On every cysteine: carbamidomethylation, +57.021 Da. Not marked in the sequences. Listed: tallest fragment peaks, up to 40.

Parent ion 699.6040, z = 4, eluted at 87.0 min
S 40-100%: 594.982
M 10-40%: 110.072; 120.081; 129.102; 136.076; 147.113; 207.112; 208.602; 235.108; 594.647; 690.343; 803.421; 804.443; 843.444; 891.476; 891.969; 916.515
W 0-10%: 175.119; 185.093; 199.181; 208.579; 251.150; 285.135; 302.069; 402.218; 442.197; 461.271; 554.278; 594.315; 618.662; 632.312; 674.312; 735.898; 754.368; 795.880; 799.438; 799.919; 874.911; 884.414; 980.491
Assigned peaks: 110.07 (Imm-H) | 120.08 (Imm-F) | 129.10 (y1-18) | 147.11 (y1) | 285.14 (b2) | 402.22 (y7(2+)) | 461.27 (y4) | 674.31 (b6) | 690.34 (y6) | 795.88 (b14-18(2+)) | 803.42 (y7) | 874.91 (b16-18(2+)) | 916.52 (y8)
Likeliest peptide: HFNAGFNFTKDDLTASLILNDKGEK - 90%
Modifications: none; Calculated mass: 2794.3926 Da; Bonds covered: 7 of 24; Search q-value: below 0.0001; Observed mass: 2794.387 Da

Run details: The sample derives from Arabidopsis thaliana. Recorded for this sample: strain: Columbia-0; genotype: wild type. Protein cleavage by trypsin. The instrument was Q Exactive HF, and the fragmentation method was HCD.